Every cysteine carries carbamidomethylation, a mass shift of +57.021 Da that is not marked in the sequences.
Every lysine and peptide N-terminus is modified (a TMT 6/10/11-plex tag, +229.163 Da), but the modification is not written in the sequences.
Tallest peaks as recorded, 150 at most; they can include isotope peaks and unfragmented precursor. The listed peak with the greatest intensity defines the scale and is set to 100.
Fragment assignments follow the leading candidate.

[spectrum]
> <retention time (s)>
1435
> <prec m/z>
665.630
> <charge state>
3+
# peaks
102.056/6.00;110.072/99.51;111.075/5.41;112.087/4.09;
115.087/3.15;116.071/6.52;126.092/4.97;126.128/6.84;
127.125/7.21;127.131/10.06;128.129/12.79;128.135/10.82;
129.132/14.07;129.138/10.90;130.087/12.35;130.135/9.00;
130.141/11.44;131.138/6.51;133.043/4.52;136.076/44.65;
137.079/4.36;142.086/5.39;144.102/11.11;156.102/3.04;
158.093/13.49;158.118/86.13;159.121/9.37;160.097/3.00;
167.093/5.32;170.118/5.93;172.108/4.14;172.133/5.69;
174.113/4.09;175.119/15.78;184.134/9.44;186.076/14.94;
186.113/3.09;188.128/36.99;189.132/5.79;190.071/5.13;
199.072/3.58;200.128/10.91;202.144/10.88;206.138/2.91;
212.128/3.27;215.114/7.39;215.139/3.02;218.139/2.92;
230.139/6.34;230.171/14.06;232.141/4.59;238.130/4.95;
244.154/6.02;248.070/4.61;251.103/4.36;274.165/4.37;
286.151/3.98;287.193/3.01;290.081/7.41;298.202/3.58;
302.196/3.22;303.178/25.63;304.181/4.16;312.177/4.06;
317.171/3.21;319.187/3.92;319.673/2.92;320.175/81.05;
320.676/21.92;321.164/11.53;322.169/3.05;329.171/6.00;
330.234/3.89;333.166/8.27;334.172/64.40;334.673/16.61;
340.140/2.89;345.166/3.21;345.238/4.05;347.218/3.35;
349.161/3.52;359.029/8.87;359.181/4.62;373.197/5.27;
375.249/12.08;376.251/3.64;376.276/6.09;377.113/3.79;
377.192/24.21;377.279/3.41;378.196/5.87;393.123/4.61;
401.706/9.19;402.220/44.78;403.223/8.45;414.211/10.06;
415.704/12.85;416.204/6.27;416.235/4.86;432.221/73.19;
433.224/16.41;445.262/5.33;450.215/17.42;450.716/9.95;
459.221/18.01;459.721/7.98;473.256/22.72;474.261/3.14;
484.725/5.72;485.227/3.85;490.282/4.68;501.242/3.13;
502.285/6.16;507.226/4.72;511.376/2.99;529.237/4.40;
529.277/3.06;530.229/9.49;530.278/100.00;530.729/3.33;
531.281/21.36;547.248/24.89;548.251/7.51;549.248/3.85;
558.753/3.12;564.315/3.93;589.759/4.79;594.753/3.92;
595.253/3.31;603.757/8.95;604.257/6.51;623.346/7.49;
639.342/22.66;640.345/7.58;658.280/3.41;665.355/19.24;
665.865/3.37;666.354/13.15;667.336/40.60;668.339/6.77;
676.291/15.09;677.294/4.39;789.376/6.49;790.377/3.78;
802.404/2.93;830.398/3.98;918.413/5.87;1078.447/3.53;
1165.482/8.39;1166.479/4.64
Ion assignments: {"102.056": "imm. E", "110.072": "imm. H", "111.075": "imm. H iso1", "112.087": "imm. R-NH3", "126.128": "reporter", "127.125": "reporter", "127.131": "reporter", "128.129": "reporter", "128.135": "reporter", "129.132": "reporter", "129.138": "reporter", "130.135": "reporter", "130.141": "reporter", "131.138": "reporter", "133.043": "imm. C(cam)", "136.076": "imm. Y", "137.079": "imm. Y iso1", "158.093": "y1-NH3", "175.119": "y1", "215.114": "y2-NH3", "230.171": "intact tag", "232.141": "y2", "248.070": "int. SC", "251.103": "int. YS", "286.151": "y3-NH3", "287.193": "b1", "290.081": "int. CE", "303.178": "y3", "304.181": "y3 iso1", "334.172": "b5++", "334.673": "b5++ iso1", "377.113": "int. SCE", "402.220": "b2", "403.223": "b2 iso1", "414.211": "y4-H2O", "415.704": "b6++", "416.204": "b6++ iso1", "432.221": "y4", "433.224": "y4 iso1", "445.262": "a3", "450.215": "b7-H2O++", "450.716": "b7-H2O++ iso1", "459.221": "b7++", "459.721": "b7++ iso1", "473.256": "b3", "474.261": "b3 iso1", "502.285": "a4", "529.237": "y5-H2O", "530.278": "b4", "531.281": "b4 iso1", "547.248": "y5", "548.251": "y5 iso1", "594.753": "b9-H2O++", "595.253": "b9-H2O++ iso1", "603.757": "b9++", "604.257": "b9++ iso1", "639.342": "a5", "640.345": "a5 iso1", "658.280": "y6-H2O", "667.336": "b5", "668.339": "b5 iso1", "676.291": "y6", "677.294": "y6 iso1", "789.376": "y7", "790.377": "y7 iso1", "802.404": "a6", "830.398": "b6", "918.413": "y8", "1078.447": "y9", "1165.482": "y10", "1166.479": "y10 iso1"}
Match: GDAGHYSCEIEN[Deamidated]EAGR
Certainty: 99%
Modifications: deamidation on N12 | Molecular formula: C78[13C]4H124N23[15N]O32S | Explained intensity: 61% | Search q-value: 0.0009 | Protein match: Titin (Ttn, A2ASS6)

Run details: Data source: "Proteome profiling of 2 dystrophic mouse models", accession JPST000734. Source species: Mus musculus. Experimental condition: strain: C57BL/6 background; material: tibialis anterior muscle; health: mixed: healthy and Duchenne muscular dystrophy models; multiplexed genotypes: wild type, mdx, mdx52 (3 mice each); fraction: IEF fraction 17. Proteolysis: trypsin. The measurements used Q Exactive as the mass spectrometer and HCD for fragmentation.